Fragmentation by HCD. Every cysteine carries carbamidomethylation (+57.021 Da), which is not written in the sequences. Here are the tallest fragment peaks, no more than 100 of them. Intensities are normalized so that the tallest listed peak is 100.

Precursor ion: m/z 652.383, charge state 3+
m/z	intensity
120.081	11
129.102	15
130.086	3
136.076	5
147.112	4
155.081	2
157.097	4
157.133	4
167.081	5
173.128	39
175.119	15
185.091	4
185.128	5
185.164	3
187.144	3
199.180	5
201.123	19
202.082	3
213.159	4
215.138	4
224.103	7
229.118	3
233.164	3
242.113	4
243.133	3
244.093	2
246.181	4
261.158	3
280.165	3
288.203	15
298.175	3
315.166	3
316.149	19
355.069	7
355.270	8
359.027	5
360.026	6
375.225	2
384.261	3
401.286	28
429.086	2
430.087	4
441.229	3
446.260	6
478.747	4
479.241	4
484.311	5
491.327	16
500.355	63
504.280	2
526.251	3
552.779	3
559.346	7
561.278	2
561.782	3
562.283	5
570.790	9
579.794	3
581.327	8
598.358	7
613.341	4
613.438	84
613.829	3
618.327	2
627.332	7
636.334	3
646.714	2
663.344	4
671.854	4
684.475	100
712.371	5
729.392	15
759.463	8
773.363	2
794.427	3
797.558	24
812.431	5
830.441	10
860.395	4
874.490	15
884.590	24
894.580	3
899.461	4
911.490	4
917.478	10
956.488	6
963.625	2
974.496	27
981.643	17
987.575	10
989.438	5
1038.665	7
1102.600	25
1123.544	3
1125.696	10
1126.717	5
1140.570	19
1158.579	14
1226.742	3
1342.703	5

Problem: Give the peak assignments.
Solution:
155.08: GP internal
157.10: PS-28 internal
157.13: LA-28 internal
167.08: PS-18 internal
173.13: SL-28 internal
175.12: y1
185.09: PS internal
185.13: LA internal
185.16: LV-28 internal
201.12: SL internal
213.16: LV internal
215.14: IE-28 internal
224.10: SGP-18 internal
242.11: SGP internal
243.13: IE internal
244.09: EN internal
280.17: PSL-18 internal
288.20: y2
298.18: PSL internal
355.27: b3
384.26: y3-17
401.29: y3
478.75: b9-18^2
479.24: b9-17^2
484.31: b4
491.33: y9^2
500.36: y4
570.79: b11-18^2
579.79: b11^2
581.33: b5-17
598.36: b5
613.44: y5
627.33: b12-18^2
636.33: b12^2
663.34: b13-17^2
671.85: b13^2
684.48: y6
712.37: b6-17
729.39: b6
797.56: y7
812.43: b7-18
830.44: b7
884.59: y8
899.46: b8-18
917.48: b8
956.49: b9-18
963.63: y9-18
974.50: b9
981.64: y9
1038.67: y10
1125.70: y11
1140.57: b11-18
1158.58: b11
1226.74: y12
1342.70: b13

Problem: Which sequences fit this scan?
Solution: KLIENMTSGPSLALVLLR [confident]